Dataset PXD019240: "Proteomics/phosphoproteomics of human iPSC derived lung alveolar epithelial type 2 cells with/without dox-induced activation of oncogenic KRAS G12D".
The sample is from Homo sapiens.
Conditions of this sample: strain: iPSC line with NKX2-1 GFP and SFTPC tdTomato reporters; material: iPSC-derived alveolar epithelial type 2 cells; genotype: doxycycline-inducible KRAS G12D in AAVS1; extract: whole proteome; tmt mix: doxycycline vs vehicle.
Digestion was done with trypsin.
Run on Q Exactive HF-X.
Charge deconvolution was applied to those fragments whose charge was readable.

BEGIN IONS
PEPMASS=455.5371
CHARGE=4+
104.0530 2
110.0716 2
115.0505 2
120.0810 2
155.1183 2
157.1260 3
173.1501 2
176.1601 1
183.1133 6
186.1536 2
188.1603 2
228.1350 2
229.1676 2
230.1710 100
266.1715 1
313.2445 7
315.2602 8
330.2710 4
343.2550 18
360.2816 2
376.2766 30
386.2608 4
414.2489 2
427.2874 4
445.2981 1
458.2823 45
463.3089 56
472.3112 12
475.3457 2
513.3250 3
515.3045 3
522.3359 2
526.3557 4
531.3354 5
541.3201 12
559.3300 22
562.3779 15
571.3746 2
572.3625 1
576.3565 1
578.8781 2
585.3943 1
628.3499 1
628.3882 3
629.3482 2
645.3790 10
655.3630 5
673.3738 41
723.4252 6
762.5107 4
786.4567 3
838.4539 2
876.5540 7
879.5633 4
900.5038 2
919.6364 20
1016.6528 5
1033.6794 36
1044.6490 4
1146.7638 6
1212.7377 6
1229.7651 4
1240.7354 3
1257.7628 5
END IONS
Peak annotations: cleaved tag (230.1710) | y2 (463.3089) | b2 (458.2823) | b4 (673.3738) | y5 (1033.6794) | y1 (376.2766) | b3 (559.3300) | y4 (919.6364) | b1 (343.2550) | y3 (562.3779) | NK[+229.1629] internal (472.3112) | b3-H2O (541.3201) | a4 (645.3790) | a1 (315.2602) | y6 (1146.7638) | a3 (531.3354) | b4-H2O (655.3630) | y5-NH3 (1016.6528) | b7 (1257.7628) | a7 (1229.7651) | b7-NH3 (1240.7354) | b5 (786.4567) | NL internal (228.1350) | b6 (900.5038) | NK[+229.1629]V internal (571.3746) | y2-H2O (445.2981) | LNK[+229.1629] internal (585.3943)
Matches:
#1 [+229.1629]-IDTNLNK[+229.1629]VSK[+229.1629]: 0.99
Calculated mass: 1818.1183 Da; Precursor error: +0.5 ppm; Backbone bonds with an ion: 9 of 9; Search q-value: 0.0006; From protein: Succinate dehydrogenase [ubiquinone] iron-sulfur subunit, mitochondrial (SDHB, P21912); Observed mass: 1818.119 Da; Order not fixed by the main ion series: none